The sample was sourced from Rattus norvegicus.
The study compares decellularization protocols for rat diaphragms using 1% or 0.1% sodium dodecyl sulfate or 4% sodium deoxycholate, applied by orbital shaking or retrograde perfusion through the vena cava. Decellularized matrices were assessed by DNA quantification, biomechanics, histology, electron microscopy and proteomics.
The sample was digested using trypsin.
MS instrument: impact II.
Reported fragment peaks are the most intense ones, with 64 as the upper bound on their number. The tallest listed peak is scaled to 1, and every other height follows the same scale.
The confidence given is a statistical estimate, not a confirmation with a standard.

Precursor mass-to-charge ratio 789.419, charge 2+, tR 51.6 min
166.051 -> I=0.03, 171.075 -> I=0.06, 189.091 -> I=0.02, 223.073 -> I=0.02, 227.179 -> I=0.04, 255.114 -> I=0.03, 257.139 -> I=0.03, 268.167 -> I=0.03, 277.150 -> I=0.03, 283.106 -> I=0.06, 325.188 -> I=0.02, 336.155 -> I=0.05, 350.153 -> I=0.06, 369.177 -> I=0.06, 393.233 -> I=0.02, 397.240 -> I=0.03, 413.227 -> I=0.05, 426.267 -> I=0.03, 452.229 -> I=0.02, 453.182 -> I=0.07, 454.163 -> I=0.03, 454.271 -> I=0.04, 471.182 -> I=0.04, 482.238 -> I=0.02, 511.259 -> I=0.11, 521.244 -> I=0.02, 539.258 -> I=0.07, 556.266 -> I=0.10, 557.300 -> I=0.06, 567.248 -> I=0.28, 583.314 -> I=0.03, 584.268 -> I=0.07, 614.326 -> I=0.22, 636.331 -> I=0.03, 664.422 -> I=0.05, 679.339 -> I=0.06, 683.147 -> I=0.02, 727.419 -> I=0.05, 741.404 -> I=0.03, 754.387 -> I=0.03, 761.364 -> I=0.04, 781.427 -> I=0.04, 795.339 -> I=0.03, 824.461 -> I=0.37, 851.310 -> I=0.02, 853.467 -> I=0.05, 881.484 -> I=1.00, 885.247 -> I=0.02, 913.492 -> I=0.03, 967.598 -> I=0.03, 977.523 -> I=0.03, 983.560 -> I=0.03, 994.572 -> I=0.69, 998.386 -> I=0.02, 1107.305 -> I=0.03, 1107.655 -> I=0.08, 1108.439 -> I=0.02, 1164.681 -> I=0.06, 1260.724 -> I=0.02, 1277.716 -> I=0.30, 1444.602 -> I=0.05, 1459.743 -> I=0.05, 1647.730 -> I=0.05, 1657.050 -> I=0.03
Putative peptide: EGNP[Oxidation]GLLGPIGP[Oxidation]P[Oxidation]GVR
P(correct): 0.75
Explained peaks: 557.30 = y5, 614.33 = y6, 727.42 = y7, 824.46 = y8, 881.48 = y9, 994.57 = y10, 1107.66 = y11, 1164.68 = y12, 1277.72 = y13, 471.18 = b5, 584.27 = b6, 754.39 = b8, 977.52 = y10-NH3, 283.11 = b3-H2O, 454.16 = b5-NH3, 567.25 = b6-NH3, 679.34 = b7-H2O, 171.08 = int(P[Oxidation]G), 268.17 = int(LGP), 325.19 = int(GPIG)